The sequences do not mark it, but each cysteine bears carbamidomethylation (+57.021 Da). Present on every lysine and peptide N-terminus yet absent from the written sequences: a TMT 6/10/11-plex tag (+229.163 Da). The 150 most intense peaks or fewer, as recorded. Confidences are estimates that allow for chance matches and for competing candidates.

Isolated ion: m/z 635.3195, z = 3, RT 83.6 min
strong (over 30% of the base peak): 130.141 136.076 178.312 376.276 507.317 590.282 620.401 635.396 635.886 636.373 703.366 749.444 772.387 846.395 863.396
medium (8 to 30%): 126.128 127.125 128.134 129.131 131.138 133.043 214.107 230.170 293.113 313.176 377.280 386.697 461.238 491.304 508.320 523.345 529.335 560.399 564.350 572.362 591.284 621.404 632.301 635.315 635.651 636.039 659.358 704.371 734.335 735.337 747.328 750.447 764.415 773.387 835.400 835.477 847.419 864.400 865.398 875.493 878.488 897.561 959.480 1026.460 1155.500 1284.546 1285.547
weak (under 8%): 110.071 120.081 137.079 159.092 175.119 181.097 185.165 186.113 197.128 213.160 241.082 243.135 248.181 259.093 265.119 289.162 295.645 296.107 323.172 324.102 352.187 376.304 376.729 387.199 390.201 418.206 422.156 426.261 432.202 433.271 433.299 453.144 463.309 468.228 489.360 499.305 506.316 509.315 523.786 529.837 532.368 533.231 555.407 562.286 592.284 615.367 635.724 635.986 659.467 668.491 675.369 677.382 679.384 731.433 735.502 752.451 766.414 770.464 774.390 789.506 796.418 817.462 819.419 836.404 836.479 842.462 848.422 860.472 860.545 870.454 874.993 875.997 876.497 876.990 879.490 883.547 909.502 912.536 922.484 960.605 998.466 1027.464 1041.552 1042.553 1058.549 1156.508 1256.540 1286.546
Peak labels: 376.276 [y1], 507.317 [y2], 620.401 [y3], 749.444 [y4], 878.488 [y5], 1041.552 [y6], 390.201 [b1], 461.238 [b2], 590.282 [b3], 703.366 [b4], 863.396 [b5], 1026.460 [b6], 1155.500 [b7], 1284.546 [b8], 731.433 [y4-H2O], 860.472 [y5-H2O], 562.286 [a3], 675.369 [a4], 835.400 [a5], 998.466 [a6], 635.315 [precursor 3+], 241.082 [int(EE-H2O)], 243.135 [int(EI)], 259.093 [int(EE)], 265.119 [int(YE-CO)], 293.113 [int(YE)], 296.107 [int(CY-CO)], 324.102 [int(CY)], 422.156 [int(YEE)], 453.144 [int(CYE)], 133.043 [immonium C(cam)], 136.076 [immonium Y], 230.170 [cleaved tag], 126.128 [reporter], 127.125 [reporter], 128.134 [reporter], 129.131 [reporter], 130.141 [reporter], 131.138 [reporter], 137.079 [immonium Y M+1], 377.280 [y1 M+1], 508.320 [y2 M+1], 591.284 [b3 M+1], 592.284 [b3 M+2], 621.404 [y3 M+1], 635.651 [precursor 3+ M+1], 635.986 [precursor 3+ M+2], 704.371 [b4 M+1], 750.447 [y4 M+1], 836.404 [a5 M+1], 864.400 [b5 M+1], 865.398 [b5 M+2], 879.490 [y5 M+1], 1027.464 [b6 M+1], 1042.553 [y6 M+1], 1156.508 [b7 M+1], 1285.547 [b8 M+1], 1286.546 [b8 M+2]
Putative peptide: CAEICYEELMK 0.99
Modifications: only the fixed ones; Explained intensity: 57%; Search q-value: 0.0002; Neutral mass: 1902.937 Da

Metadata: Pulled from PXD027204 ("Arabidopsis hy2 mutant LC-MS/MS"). The analysed material came from Arabidopsis thaliana. Experimental condition: strain: Col-4; material: seedlings; genotype: wild type; medium: half-strength Murashige and Skoog, 1% sucrose, agar; fraction: 5. Proteolysis: trypsin. For these measurements the instrument was Orbitrap Fusion Lumos and fragmentation was done by HCD.